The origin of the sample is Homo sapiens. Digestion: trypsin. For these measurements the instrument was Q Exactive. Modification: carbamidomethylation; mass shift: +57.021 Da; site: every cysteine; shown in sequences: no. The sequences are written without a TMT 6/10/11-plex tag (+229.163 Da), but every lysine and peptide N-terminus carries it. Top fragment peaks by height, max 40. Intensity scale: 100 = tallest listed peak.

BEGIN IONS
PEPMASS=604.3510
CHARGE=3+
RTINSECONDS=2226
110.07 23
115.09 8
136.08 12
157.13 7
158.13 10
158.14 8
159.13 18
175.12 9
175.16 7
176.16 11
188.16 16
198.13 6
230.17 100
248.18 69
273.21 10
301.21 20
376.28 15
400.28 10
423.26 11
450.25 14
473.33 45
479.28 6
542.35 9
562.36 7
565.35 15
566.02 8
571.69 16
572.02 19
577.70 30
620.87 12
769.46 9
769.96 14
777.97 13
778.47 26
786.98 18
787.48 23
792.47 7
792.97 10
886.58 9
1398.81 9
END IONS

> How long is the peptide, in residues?
Residues: 9.

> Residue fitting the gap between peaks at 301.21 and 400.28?
Between the peaks lies a gap of 99.07, matching valine (V), for which the residue mass is 99.07.

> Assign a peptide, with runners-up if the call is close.
AVKEERS(+79.97)PK
ID confidence: almost certain, 99%

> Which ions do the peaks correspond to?
230.17 is cleaved tag; 473.33 is y2; 301.21 is b1; 572.02 is parent-H3PO4³⁺+i; 571.69 is parent-H3PO4³⁺; 376.28 is y1; 620.87 is b7-H3PO4²⁺; 400.28 is b2; 273.21 is a1; 542.35 is y3-H3PO4; 886.58 is b4

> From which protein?
Protein ELYS (AHCTF1, Q8WYP5), residues 1990 to 1998.

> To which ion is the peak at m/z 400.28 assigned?
For m/z 400.28, the assignment is b2: the first 2 residues (AV), charge 1+.

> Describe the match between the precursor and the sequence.
The expected m/z is 604.3514, making the error -0.6 ppm.

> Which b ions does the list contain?
b1, b2 and b4.